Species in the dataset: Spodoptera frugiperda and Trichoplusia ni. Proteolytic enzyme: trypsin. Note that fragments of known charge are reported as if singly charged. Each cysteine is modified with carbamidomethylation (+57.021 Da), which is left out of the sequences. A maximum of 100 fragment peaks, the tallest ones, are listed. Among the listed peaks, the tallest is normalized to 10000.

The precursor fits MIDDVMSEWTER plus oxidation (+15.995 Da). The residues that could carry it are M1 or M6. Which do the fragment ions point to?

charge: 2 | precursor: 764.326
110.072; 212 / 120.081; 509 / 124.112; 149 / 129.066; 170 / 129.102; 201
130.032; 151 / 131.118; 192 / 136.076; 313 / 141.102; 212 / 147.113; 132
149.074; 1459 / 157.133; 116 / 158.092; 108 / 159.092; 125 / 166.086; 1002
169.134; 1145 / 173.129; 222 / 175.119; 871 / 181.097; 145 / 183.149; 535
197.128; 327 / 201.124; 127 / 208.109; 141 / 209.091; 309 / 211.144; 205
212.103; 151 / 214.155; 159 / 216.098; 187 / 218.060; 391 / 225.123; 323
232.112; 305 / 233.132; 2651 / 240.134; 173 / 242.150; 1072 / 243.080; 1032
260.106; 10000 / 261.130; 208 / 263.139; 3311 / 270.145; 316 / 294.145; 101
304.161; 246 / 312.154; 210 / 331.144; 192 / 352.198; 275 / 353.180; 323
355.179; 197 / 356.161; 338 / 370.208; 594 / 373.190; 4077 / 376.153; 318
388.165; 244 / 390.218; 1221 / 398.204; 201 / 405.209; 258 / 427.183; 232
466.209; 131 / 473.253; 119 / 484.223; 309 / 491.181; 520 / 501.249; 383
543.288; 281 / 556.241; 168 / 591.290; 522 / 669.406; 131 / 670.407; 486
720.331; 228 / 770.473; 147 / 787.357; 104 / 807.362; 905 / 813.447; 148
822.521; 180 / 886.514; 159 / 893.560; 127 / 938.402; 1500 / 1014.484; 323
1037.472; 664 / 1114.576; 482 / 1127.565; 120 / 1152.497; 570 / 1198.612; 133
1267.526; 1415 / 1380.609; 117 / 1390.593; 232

The assignment to M1 agrees with y7 at 938.402, y8 at 1037.472 and y10 at 1267.526, while the assignment to M6 does not. Position of the modification: M1. Written out: M[+15.9949]IDDVMSEWTER.

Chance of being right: 99%
Annotated peaks:
- 175.119: y1
- 304.161: y2
- 405.209: y3
- 591.290: y4
- 720.331: y5
- 807.362: y6
- 938.402: y7
- 1037.472: y8
- 1152.497: y9
- 1267.526: y10
- 1380.609: y11
- 376.153: b3
- 491.181: b4
- 158.092: y1-NH3
- 197.128: b2-CH4SO
- 312.154: b3-CH4SO
- 427.183: b4-CH4SO
- 233.132: a2
- 159.092: Imm-W